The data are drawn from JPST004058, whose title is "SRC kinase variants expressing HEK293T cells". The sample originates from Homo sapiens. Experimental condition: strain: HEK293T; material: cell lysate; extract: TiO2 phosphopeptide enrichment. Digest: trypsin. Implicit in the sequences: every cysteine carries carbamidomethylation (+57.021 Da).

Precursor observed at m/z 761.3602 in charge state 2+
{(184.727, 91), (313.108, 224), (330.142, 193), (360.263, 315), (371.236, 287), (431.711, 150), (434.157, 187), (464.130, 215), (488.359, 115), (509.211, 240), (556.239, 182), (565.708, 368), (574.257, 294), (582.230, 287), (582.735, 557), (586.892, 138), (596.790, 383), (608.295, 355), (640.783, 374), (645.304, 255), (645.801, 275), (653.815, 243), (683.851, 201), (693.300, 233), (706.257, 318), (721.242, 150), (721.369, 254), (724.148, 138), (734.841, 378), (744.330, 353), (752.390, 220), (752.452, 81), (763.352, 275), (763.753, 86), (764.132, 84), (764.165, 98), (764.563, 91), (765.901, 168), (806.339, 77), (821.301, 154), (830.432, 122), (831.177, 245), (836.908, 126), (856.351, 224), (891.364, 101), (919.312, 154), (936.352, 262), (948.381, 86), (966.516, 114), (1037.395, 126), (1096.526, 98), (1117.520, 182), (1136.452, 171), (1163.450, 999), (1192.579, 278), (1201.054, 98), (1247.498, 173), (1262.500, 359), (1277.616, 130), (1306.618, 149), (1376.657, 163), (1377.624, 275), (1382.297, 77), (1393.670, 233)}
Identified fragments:
| m/z | ion |
|---|---|
| 1163.450 | b(9) |
| 596.790 | y(9)++ |
| 706.257 | internal-PEHY(+79.97)V |
| 582.230 | b(9)++ |
| 1192.579 | y(9) |
| 645.801 | y(10)-NH3++ 13C |
| 645.304 | y(10)-NH3++ |
| 653.815 | y(10)++ |
| 693.300 | b(6) |
| 330.142 | b(3) |
| 556.239 | b(5) |
| 919.312 | b(7)-NH3 |
| 1306.618 | y(10) |
Plausible peptides:
1) SQNPEHY(+79.97)VQVLK - secure, 99%
Modifications: phosphorylation on Y7; Calculated mass: 1520.7025 Da; Precursor mass error: +2.2 ppm; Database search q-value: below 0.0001; From protein: Erythroid differentiation-related factor 1 (EDRF1, Q3B7T1); Precursor neutral mass: 1520.706 Da; Stretches of unproven order: S1-Q2, P4-E5, Y7-Q9, V10-K12